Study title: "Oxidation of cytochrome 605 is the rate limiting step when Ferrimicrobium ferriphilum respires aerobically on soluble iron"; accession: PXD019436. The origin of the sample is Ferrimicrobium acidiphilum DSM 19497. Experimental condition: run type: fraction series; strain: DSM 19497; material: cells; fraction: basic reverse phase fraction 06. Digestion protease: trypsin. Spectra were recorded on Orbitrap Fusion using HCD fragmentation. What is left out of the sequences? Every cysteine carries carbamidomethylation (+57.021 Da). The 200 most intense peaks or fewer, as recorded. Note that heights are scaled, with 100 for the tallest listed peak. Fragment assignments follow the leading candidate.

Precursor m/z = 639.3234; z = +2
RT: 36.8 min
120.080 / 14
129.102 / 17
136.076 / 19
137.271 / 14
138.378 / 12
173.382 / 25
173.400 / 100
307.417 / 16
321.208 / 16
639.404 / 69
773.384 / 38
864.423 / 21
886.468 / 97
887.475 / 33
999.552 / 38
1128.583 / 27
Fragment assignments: 773.38 = b7+, 886.47 = b8+, 887.48 = b8+ isotope, 999.55 = b9+, 1128.58 = b10+
Candidate: TREGTDLLLEM
Certainty: 85%
Modifications: none; Calculated monoisotopic mass: 1276.6333 Da; Bond coverage: 4 of 10; Neutral mass: 1276.632 Da; Cleavage: one end was not made by the enzyme; Order not fixed by the main ion series: T1-L7